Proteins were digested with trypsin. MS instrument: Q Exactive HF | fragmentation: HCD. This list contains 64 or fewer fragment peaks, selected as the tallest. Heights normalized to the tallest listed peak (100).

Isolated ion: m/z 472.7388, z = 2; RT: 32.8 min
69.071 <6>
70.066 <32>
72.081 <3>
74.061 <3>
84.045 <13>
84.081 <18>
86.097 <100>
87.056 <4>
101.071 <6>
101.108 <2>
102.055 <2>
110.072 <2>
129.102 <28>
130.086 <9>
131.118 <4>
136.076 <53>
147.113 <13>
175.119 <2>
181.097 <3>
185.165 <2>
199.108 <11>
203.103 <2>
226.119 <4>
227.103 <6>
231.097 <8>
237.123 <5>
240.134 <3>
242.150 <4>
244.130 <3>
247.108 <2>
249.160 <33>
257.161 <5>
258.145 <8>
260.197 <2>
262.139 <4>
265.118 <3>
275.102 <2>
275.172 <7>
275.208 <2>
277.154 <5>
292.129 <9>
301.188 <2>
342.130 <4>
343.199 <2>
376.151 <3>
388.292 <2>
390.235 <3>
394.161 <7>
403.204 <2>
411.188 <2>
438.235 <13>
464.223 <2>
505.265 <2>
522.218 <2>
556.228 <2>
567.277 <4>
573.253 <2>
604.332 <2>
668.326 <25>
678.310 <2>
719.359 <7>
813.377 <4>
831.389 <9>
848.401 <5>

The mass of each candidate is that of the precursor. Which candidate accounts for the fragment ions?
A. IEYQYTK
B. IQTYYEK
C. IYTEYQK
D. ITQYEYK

C
Match counts for b and y ions: 2 for A, 4 for B, 7 for C and 3 for D.

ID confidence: secure
Marked peaks: 74.061 [Imm-T], 84.045 [Imm-E-H2O], 84.081 [Imm-K-NH3], 86.097 [Imm-L/I], 101.071 [Imm-Q], 101.108 [Imm-K], 102.055 [Imm-E], 129.102 [y1-H2O], 130.086 [y1-NH3], 136.076 [Imm-Y], 147.113 [y1], 203.103 [internal-TE-CO], 231.097 [internal-TE], 237.123 [internal-YT-CO], 247.108 [internal-YT-H2O], 249.160 [a2], 257.161 [y2-H2O], 258.145 [y2-NH3], 265.118 [internal-YT], 275.172 [y2], 277.154 [b2], 292.129 [internal-YQ], 376.151 [internal-YTE-H2O], 394.161 [internal-YTE], 438.235 [y3], 464.223 [prec-NH3++], 522.218 [internal-TEYQ], 567.277 [y4], 668.326 [y5], 813.377 [y6-H2O], 831.389 [y6]